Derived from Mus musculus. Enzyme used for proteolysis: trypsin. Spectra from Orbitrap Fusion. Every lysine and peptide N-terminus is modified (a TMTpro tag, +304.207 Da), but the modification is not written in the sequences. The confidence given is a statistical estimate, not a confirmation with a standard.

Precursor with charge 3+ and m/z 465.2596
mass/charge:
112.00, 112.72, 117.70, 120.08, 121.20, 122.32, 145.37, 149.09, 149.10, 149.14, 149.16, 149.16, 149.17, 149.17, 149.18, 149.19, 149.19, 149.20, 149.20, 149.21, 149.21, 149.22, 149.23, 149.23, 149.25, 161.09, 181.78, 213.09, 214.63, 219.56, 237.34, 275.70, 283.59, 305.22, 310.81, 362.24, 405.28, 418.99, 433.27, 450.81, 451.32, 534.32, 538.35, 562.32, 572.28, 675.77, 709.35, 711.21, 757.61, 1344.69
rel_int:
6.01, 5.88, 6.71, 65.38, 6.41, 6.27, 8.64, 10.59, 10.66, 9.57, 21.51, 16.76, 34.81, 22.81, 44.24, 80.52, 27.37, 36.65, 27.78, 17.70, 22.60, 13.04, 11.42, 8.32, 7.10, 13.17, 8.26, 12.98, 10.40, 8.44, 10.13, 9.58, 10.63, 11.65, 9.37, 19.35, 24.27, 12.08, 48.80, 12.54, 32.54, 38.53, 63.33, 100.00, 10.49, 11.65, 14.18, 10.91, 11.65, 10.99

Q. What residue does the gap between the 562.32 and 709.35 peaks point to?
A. The interval measures 147.03 and matches methionine (M) with oxidation, residue mass 147.04.

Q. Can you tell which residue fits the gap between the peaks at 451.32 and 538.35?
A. Delta = 87.03; match: serine (S) (residue mass 87.03).

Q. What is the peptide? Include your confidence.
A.
  GAEM(+15.99)FSK [99%]

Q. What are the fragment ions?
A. 120.08 Imm-F; 305.22 intact tag; 362.24 b1; 405.28 a2; 433.27 b2; 451.32 y1; 534.32 a3; 538.35 y2; 562.32 b3; 709.35 b4

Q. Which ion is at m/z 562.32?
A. You are looking at b3 at m/z 562.32, which corresponds to the first 3 residues (GAE), charge 1+.

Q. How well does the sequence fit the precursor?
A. The theoretical value, m/z 465.2596, yields a relative error of +0.1 ppm.

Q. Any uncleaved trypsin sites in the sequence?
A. None.